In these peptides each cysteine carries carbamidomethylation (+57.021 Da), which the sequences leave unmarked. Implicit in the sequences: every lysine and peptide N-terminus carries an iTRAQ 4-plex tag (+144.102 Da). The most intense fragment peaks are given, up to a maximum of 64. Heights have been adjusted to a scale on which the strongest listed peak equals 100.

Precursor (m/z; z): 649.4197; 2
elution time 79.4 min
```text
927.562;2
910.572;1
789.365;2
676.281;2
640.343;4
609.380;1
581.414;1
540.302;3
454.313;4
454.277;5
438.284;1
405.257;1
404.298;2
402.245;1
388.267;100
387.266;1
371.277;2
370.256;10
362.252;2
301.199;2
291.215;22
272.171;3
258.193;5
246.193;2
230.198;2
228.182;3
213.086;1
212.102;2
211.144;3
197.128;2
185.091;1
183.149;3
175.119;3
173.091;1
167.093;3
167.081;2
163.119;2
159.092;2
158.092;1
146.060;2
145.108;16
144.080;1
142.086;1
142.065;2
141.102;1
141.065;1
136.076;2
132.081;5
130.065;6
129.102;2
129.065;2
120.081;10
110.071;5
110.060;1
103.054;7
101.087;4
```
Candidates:
- IIPLLTDPK (0.99)
Modifications: only the fixed ones
Formula: C56[13C]6H108N12[15N]2O15
Bond coverage: 5 of 8
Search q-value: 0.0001
Organism: Homo sapiens
Ion assignments:
- y1 +K, 291.215
- y2 +P, 388.267
- y7, 927.562
- b1 +I, 258.193
- b2 +I, 371.277
- b4 +PL, 581.414
- b7 +LTD, 910.572
- y2-H2O, 370.256
- a1, 230.198
- internal-IP-CO, 183.149
- internal-DP-CO, 185.091
- internal-IP, 211.144
- internal-DP, 213.086
- internal-PLLTD, 540.302
- whole tag, 145.108

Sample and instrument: This sample is of Homo sapiens origin. Recorded for this sample: material: brain vessel tissue; groups in itraq mix: control and three intracranial aneurysm subgroups (pooled). The peptides result from digestion with trypsin. Tandem mass spectra were obtained on LTQ Orbitrap by means of HCD fragmentation.